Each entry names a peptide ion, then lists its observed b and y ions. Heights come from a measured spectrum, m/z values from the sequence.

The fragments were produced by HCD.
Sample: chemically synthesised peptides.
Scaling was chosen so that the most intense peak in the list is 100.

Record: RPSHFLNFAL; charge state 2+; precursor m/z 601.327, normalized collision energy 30
132.102	4	y1
203.139	6	y2
254.161	2	b2
313.164	8	b5(2+)
341.193	1	b3
350.207	2	y3
369.706	11	b6(2+)
426.727	100	b7(2+)
464.250	1	y4
478.252	15	b4
500.262	64	b8(2+)
535.780	27	b9(2+)
625.320	10	b5
738.405	14	b6
852.448	21	b7
999.516	5	b8
1070.553	3	b9

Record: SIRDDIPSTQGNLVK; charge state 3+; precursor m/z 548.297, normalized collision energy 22
147.113	6	y1
201.123	2	b2
246.181	2	y2
294.143	2	b5(2+)
350.685	3	b6(2+)
380.222	6	y7(2+)
399.211	16	b7(2+)
442.727	5	b8(2+)
472.264	100	y9(2+)
493.251	2	b9(2+)
587.278	22	b5
658.388	16	y6
699.355	8	b13(2+)
700.362	95	b6
759.436	13	y7
846.468	16	y8
884.447	5	b8
943.521	16	y9

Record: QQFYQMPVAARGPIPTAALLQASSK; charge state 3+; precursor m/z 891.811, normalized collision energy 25
147.113	2	y1
234.145	1	y2
257.124	13	b2
321.177	2	y3
392.214	2	y4
404.193	7	b3
520.273	2	y5
543.811	9	y11(2+)
567.256	4	b4
633.357	4	y6
695.315	3	b5
790.960	4	y16(2+)
794.409	2	b14(2+)
826.478	7	y17(2+)
876.012	3	y18(2+)
888.515	2	y9
924.539	100	y19(2+)
964.496	2	b18(2+)
990.059	36	y20(2+)
1054.088	23	y21(2+)
1086.615	11	y11
1135.620	16	y22(2+)
1209.154	21	y23(2+)
1353.774	2	y14